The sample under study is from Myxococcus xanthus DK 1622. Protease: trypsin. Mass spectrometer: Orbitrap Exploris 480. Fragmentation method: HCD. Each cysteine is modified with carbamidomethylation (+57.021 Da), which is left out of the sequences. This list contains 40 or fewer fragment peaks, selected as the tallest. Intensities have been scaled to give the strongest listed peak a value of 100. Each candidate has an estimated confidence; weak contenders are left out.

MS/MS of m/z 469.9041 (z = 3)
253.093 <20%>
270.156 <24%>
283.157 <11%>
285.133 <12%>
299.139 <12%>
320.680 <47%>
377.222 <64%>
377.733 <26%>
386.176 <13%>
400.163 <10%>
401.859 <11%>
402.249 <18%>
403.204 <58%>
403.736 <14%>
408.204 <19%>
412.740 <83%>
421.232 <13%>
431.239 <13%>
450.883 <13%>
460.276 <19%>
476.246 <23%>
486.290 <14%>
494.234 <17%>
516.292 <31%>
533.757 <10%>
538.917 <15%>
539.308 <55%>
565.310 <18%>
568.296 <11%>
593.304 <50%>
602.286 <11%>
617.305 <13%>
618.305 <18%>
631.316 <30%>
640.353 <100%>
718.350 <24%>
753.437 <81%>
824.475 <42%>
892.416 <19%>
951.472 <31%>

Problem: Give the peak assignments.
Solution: 403.20 = y3 +NNR; 516.29 = y4 +I; 631.32 = y5 +D; 718.35 = y6 +S; 408.20 = y7++ +P; 494.23 = b5; 593.30 = b6 +V; 892.42 = b9 +PSD; 386.18 = y3-NH3; 565.31 = a6

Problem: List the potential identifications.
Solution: {"GELHGVPSDINNR": "99%"}
Probable co-eluting peptide: IALTHNLR (2+, m/z 469.28): 402.25 = y3; 539.31 = y4; 640.35 = y5; 753.44 = y6; 824.48 = y7